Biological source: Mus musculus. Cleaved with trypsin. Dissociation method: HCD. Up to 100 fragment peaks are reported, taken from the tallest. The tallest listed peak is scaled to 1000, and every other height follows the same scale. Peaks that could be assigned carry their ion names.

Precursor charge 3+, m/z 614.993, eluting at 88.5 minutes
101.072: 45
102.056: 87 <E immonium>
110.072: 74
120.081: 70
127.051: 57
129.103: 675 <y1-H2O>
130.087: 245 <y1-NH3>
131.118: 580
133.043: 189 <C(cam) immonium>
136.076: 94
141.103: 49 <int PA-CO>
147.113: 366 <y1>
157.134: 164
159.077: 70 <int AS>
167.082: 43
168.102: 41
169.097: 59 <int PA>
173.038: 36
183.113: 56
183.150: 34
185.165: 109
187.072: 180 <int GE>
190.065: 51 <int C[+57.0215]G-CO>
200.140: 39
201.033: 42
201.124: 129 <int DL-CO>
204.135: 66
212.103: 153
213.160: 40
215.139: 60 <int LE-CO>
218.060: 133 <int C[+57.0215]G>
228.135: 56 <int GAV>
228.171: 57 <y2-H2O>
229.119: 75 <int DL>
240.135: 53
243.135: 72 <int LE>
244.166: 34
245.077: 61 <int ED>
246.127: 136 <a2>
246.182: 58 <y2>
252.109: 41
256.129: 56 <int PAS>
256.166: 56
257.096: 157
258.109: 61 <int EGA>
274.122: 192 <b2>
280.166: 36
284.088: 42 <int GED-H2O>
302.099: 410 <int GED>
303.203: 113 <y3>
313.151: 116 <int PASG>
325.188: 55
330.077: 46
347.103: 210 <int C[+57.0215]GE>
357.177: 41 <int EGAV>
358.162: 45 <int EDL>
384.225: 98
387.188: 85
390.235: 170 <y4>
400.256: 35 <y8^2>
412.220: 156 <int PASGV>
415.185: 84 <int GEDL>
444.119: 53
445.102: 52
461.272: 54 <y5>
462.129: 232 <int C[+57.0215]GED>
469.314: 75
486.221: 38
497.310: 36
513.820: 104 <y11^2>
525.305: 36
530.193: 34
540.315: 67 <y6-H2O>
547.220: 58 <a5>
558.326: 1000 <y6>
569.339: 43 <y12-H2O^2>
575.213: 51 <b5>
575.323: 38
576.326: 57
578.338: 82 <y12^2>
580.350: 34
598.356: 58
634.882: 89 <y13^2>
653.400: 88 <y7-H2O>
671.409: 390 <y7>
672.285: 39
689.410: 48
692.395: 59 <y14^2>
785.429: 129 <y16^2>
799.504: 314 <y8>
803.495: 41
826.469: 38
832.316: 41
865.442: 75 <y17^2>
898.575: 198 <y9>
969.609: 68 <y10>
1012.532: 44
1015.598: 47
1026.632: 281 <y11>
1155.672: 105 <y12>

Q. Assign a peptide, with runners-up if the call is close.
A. IC[+57.0215]GEDLEGAVKLPASGVK
Estimated confidence: secure, 99%
Close rivals: none

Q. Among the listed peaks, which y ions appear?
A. y1, y2, y3, y4, y5, y6, y7, y8, y9, y10, y11, y12, y13, y14, y16 and y17.

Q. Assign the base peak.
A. The peak at m/z 558.326 belongs to y6, i.e. the last 6 residues (PASGVK), charge 1+.

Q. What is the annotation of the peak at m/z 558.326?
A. It is y6 at m/z 558.326: the last 6 residues (PASGVK), charge 1+.

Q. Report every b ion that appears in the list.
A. b2 and b5.